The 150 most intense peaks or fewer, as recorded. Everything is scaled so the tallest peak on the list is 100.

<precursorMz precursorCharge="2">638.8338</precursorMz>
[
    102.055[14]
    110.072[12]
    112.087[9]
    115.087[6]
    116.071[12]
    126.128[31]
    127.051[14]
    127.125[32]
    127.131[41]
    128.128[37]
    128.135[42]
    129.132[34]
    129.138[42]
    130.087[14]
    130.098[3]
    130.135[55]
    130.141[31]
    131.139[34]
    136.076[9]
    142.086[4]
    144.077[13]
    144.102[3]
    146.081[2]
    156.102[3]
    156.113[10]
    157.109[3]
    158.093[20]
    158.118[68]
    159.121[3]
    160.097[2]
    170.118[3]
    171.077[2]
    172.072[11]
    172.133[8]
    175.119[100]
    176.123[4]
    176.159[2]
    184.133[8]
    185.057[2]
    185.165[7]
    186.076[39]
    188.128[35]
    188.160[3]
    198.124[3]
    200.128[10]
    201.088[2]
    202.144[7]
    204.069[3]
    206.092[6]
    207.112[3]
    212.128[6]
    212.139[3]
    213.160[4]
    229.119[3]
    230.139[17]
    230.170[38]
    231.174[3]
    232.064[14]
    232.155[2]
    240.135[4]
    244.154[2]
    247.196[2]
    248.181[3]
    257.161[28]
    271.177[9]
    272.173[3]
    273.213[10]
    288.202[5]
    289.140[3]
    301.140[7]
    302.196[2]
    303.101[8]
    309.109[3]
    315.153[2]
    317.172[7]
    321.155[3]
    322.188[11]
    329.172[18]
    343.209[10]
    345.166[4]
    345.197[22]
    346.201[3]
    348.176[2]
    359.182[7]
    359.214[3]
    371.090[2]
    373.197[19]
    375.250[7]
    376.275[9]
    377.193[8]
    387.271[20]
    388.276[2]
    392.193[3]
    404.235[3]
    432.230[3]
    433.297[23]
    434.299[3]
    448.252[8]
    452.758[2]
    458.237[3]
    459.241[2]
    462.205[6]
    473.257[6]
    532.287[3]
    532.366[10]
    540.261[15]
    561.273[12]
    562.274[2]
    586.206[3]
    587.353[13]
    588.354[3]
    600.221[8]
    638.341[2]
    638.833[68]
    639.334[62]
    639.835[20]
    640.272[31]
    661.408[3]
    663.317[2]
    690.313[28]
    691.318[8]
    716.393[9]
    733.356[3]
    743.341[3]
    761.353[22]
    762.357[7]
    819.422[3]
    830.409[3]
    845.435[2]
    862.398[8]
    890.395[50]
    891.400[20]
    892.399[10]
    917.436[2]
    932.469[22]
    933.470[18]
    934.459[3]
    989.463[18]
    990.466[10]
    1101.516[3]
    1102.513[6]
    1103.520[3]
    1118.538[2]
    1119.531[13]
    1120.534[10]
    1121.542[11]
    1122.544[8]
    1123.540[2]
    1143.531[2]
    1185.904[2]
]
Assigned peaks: 102.06: imm E | 112.09: imm R-NH3 | 126.13: tag reporter | 127.13: tag reporter | 127.13: tag reporter | 128.13: tag reporter | 128.14: tag reporter | 129.13: tag reporter | 129.14: tag reporter | 130.14: tag reporter | 130.14: tag reporter | 131.14: tag reporter | 157.11: y1-H2O | 158.09: y1-NH3 | 175.12: y1 | 176.12: y1 13C | 230.17: whole tag | 231.17: whole tag 13C | 271.18: y2-NH3 | 288.20: y2 | 345.20: b1 | 346.20: b1 13C | 387.27: y3 | 388.28: y3 13C | 404.24: a2 | 432.23: b2 | 561.27: b3 | 562.27: b3 13C | 587.35: y5 | 588.35: y5 13C | 638.83: p^2+ | 639.33: p^2+ 13C | 639.84: p^2+ 13C2 | 690.31: b4 | 691.32: b4 13C | 716.39: y6 | 733.36: a5 | 743.34: b5-H2O | 761.35: b5 | 762.36: b5 13C | 845.44: y7 | 862.40: a6 | 890.40: b6 | 891.40: b6 13C | 892.40: b6 13C2 | 932.47: y8 | 933.47: y8 13C | 989.46: b7 | 990.47: b7 13C
Sequence: [TMT6plex]-DSEEAEVIR - 0.99
Calculated monoisotopic mass: 1275.6510 Da | Precursor mass error: +1.6 ppm | Cleavages seen: 8 of 8 | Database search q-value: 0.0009 | Organism: Mus musculus | Neutral mass: 1275.653 Da | Order not shown by the fragments: none

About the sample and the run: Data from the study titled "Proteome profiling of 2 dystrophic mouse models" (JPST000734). Taxon: Mus musculus. Proteome profiling of tibialis anterior muscle from wild-type C57BL/6 mice and two dystrophin-deficient Duchenne muscular dystrophy models (mdx and mdx52) at three ages, with three mice per group. Each age was analysed as one TMT10 set containing all three genotypes, then fractionated by peptide isoelectric focusing. Sample details: strain: C57BL/6 background; material: tibialis anterior muscle; health: mixed: healthy and Duchenne muscular dystrophy models; time: 80 weeks of age; multiplexed genotypes: wild type, mdx, mdx52 (3 mice each); fraction: IEF fraction 12. Cleaved with trypsin. Acquisition: HCD on Q Exactive.